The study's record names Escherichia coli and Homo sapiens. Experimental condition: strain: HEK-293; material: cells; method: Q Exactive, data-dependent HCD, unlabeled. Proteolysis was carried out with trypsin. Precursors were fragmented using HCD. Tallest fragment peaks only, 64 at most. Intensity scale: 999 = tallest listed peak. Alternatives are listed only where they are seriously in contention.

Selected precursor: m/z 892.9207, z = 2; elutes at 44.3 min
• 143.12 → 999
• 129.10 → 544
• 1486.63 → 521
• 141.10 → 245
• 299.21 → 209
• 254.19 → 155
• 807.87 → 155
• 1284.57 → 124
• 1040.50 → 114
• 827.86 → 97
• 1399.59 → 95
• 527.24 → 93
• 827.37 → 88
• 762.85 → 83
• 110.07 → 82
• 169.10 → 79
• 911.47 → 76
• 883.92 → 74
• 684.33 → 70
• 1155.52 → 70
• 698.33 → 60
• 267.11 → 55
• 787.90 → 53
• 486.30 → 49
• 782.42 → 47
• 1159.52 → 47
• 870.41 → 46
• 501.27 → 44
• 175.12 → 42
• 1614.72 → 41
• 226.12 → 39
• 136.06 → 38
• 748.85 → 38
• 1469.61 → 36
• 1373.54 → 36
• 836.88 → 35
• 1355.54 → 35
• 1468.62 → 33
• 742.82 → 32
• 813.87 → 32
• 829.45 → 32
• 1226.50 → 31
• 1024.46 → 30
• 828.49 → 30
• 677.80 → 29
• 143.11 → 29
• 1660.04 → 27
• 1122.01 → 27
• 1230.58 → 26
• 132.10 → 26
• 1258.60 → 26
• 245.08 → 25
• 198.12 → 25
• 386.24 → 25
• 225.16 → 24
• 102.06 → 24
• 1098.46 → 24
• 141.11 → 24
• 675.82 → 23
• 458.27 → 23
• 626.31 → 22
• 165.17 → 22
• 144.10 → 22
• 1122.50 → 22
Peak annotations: 132.10 (y1 +L), 527.24 (y4 +HEE), 626.31 (y5 +V), 782.42 (y6 +R), 911.47 (y7 +E), 1040.50 (y8 +E), 1155.52 (y9 +D), 1284.57 (y10 +E), 1399.59 (y11 +D), 1486.63 (y12 +S), 1614.72 (y13 +K), 807.87 (y13²⁺), 299.21 (b2 +(cam)-LK), 386.24 (b3 +S), 501.27 (b4 +D), 1159.52 (b9), 1258.60 (b10 +V), 698.33 (b11²⁺ +H), 762.85 (b12²⁺ +E), 827.37 (b13²⁺ +E), 1468.62 (y12-H2O), 1469.61 (y12-NH3), 143.12 (a1), 883.92 (precursor-H2O²⁺), 245.08 (internal DE), 267.11 (internal HE), 102.06 (imm E), 110.07 (imm H), 827.86 (b13²⁺+i)
Ranking:
  (cam)-LKSDEDEERVHEEL - 0.75